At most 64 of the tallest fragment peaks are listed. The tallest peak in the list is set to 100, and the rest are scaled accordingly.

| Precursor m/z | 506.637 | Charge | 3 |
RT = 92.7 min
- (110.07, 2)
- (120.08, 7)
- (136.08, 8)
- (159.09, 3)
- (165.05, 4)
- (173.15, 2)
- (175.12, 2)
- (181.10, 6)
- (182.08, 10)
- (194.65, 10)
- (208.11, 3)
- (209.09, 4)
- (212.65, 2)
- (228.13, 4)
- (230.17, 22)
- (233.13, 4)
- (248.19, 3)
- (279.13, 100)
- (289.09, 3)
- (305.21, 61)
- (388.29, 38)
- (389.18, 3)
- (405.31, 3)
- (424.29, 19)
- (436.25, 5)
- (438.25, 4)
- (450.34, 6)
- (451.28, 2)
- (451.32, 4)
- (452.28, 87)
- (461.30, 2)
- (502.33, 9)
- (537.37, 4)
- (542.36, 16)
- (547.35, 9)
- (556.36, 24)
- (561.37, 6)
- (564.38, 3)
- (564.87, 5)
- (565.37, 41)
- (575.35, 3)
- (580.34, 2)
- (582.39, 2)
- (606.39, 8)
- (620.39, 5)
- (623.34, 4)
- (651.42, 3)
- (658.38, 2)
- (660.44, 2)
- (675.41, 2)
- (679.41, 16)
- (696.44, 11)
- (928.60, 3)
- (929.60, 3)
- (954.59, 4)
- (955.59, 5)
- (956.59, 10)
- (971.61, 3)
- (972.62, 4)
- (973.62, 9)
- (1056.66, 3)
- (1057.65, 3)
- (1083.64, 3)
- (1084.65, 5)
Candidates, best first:
1. [+304.2071]-FLNK[+304.2071]QPY (0.98)
Mods: a TMTpro tag on the N-terminus and a TMTpro tag on K4 | Theoretical neutral mass: 1516.8899 Da | Matched intensity: 62% | Bonds covered: 6 of 6 | From protein: Lysosomal protective protein (CTSA, P10619) | Position in protein: 474-480
Assignments: 120.08 is Imm-F; 136.08 is Imm-Y; 182.08 is y1; 228.13 is internal LN; 279.13 is y2; 305.21 is tag ion; 389.18 is y3-H2O; 424.29 is a1; 452.28 is b1; 537.37 is a2; 547.35 is b2-H2O; 556.36 is b4++; 561.37 is internal K[+304.2071]Q; 565.37 is b2; 620.39 is b5++; 651.42 is a3; 660.44 is internal LNK[+304.2071]; 675.41 is internal NK[+304.2071]Q; 679.41 is b3

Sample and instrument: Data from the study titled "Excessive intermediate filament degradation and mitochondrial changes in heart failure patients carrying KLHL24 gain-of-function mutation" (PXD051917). The sample comes from Homo sapiens. Protein cleavage by trypsin. Fragmentation was carried out by HCD, with Orbitrap Exploris 480 as the instrument.